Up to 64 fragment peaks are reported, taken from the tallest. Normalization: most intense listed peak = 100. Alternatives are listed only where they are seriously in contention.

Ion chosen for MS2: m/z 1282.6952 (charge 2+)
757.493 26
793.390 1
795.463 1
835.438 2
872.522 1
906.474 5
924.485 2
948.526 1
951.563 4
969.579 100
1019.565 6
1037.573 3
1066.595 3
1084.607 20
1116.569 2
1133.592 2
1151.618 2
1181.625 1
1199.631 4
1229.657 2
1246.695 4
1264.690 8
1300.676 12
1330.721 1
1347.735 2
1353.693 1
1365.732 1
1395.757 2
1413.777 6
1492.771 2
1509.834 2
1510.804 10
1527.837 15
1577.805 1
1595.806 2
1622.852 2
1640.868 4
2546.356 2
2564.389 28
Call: ALATYYQLINLTDDPDLKDILR (good)
Molecular formula: C116H186N28O37
Calculated monoisotopic mass: 2563.3534 Da
Error: +8.8 ppm
Matched intensity: 80%
Protein match: Spore-coat protein, manganese catalase (cotCB, Q189E4)
Precursor neutral mass: 2563.376 Da
Order taken from the database: A1-L8, L17-R22
Ions assigned: 757.493 y6 | 872.522 y7 | 969.579 y8 | 1084.607 y9 | 1199.631 y10 | 1300.676 y11 | 1413.777 y12 | 1640.868 y14 | 924.485 b8 | 1037.573 b9 | 1151.618 b10 | 1264.690 b11 | 1365.732 b12 | 1595.806 b14 | 951.563 y8-18 | 1066.595 y9-18 | 1181.625 y10-18 | 1395.757 y12-18 | 1510.804 y13-17 | 1622.852 y14-18 | 793.390 b7-18 | 906.474 b8-18 | 1019.565 b9-18 | 1133.592 b10-18 | 1246.695 b11-18 | 1347.735 b12-18 | 1577.805 b14-18

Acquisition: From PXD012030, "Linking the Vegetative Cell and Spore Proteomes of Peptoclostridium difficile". The biological material was derived from Clostridioides difficile 630. Sample details: strain: 630; method: 15N metabolic labelling; ZIC-HILIC fractionation; nanoLC FT-ICR MS/MS. The protease here was trypsin.